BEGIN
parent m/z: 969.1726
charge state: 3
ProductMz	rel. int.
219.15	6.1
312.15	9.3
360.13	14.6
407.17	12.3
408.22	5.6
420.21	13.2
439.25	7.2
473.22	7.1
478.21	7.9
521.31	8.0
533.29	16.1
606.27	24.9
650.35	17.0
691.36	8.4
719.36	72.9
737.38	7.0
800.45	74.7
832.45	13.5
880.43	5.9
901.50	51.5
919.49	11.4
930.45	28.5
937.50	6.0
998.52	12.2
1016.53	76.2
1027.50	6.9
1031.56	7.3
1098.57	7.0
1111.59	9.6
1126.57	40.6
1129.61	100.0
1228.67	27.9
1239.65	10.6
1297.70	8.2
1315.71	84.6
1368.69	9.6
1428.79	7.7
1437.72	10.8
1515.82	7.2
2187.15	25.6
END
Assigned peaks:
219.15	a2
360.13	C(cam)AQ internal
407.17	b3
408.22	PNPV internal
420.21	y4
473.22	C(cam)AQL internal
478.21	b4
521.31	PNPVL internal
533.29	y5
606.27	b5
691.36	a6
719.36	b6
800.45	y8
901.50	y9
930.45	b8
998.52	y10-H2O
1016.53	y10
1027.50	b9
1098.57	a10
1111.59	y11-H2O
1126.57	b10
1129.61	y11
1228.67	y12
1239.65	b11
1297.70	y13-H2O
1315.71	y13
1428.79	y14
1515.82	y15
2187.15	y21
Assignment: FVC(cam)AQLPNPVLESISVIDTPGILSGEK, carrying a sodium ion in place of a proton (+21.982 Da) at an undetermined site - high
Protein: EH domain-containing protein 3 (EHD3, Q9NZN3)

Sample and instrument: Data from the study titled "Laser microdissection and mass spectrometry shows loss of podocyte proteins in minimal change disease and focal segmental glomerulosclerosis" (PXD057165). Sample origin: Homo sapiens. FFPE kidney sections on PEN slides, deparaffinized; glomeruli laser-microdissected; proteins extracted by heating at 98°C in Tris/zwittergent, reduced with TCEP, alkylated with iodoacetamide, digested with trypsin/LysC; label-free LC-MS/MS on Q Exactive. Sample details: material: kidney glomeruli (laser-microdissected, FFPE biopsy); clinical group: membranous nephropathy. The proteins had been digested by trypsin. Instrument for these spectra: Q Exactive.